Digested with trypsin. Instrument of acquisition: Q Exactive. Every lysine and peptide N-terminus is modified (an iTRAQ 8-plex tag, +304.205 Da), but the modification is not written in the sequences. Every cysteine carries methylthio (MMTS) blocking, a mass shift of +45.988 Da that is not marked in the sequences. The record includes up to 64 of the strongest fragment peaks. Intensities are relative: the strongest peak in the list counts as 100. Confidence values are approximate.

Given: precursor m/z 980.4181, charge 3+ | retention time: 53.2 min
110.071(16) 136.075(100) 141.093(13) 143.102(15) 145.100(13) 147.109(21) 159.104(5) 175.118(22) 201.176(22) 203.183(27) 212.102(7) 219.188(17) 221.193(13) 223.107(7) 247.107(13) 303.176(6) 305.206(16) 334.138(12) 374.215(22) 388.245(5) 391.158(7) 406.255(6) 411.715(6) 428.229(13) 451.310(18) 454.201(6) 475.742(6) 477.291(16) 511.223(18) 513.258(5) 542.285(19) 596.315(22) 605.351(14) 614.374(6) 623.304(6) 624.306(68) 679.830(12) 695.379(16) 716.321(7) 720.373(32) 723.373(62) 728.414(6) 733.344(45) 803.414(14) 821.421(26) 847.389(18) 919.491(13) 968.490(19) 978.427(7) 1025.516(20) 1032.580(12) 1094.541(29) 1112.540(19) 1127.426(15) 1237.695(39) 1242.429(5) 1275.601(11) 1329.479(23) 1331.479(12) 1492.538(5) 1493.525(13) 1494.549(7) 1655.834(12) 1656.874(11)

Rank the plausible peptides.
TAQDTFGSYTAYSDCMNPCLAQR [very strong]

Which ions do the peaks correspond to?
175.118 is y1 +R, 303.176 is y2 +Q, 374.215 is y3 +A, 733.344 is y6 +PCL, 847.389 is y7 +N, 978.427 is y8 +M, 1127.426 is y9 +C, 1242.429 is y10 +D, 1329.479 is y11 +S, 1492.538 is y12 +Y, 406.255 is b1 +T, 477.291 is b2 +A, 605.351 is b3 +Q, 720.373 is b4 +D, 821.421 is b5 +T, 968.490 is b6 +F, 1025.516 is b7 +G, 1112.540 is b8 +S, 1275.601 is b9 +Y, 716.321 is y6-NH3, 803.414 is b5-H2O, 1094.541 is b8-H2O, 212.102 is NP internal, 136.075 is Y immonium

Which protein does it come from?
Uncharacterized protein (T4A_12700, A0A0V1EDJ0), residues 111 to 133 (other genes whose proteins hold it: 3).

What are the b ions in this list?
b1, b2, b3, b4, b5, b6, b7, b8 and b9.

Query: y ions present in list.
y1, y2, y3, y6, y7, y8, y9, y10, y11 and y12.

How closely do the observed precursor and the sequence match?
Calculation gives m/z 980.4196, hence an error of -1.6 ppm.